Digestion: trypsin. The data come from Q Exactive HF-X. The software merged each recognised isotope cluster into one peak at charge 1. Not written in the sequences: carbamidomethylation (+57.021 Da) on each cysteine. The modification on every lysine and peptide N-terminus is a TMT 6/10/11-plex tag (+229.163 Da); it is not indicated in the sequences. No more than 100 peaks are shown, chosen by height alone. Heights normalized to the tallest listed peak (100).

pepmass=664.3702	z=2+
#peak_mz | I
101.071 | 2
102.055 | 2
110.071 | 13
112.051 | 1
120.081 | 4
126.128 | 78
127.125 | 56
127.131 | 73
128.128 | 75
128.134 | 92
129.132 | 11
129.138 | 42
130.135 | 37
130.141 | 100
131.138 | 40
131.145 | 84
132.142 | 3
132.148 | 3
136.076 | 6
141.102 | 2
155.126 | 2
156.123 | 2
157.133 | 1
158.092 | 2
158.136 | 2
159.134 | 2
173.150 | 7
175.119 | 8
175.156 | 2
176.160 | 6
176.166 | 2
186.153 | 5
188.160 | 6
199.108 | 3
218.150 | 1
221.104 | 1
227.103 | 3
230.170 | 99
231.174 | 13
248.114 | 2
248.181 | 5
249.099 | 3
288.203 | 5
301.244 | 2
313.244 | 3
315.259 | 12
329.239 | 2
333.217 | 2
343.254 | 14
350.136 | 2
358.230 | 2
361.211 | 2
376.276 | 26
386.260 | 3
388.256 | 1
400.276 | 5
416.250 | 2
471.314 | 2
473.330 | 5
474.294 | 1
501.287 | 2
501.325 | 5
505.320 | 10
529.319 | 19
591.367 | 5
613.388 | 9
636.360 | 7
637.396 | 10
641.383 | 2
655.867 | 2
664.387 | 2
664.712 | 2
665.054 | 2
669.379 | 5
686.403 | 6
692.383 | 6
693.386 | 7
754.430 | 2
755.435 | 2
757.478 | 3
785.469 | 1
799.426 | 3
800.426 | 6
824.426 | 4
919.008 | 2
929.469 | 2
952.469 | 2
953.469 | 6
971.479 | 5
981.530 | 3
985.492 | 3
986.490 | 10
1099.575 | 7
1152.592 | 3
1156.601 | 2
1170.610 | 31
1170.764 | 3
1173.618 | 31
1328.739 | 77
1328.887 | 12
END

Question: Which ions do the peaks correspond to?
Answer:
376.276 y1 +K
505.320 y2 +E
636.360 y3 +M
799.426 y4 +Y
985.492 y6 +GE
343.254 b1 +L
400.276 b2 +G
529.319 b3 +E
692.383 b4 +Y
952.469 b6 +ME
315.259 a1
501.325 a3
664.387 a4
102.055 imm(E)
136.076 imm(Y)
230.170 intact tag
126.128 reporter ion
127.125 reporter ion
127.131 reporter ion
128.128 reporter ion
128.134 reporter ion
129.132 reporter ion
129.138 reporter ion
130.135 reporter ion
130.141 reporter ion
131.138 reporter ion
131.145 reporter ion
132.142 reporter ion isotope
132.148 reporter ion isotope
231.174 intact tag isotope

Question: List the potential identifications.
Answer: LGEYMEK [0.99]

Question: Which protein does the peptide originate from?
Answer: Protein Niban 2 (NIBAN2, Q96TA1), residues 385 to 391.

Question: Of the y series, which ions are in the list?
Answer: y1, y2, y3, y4 and y6.

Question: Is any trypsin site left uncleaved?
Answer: No.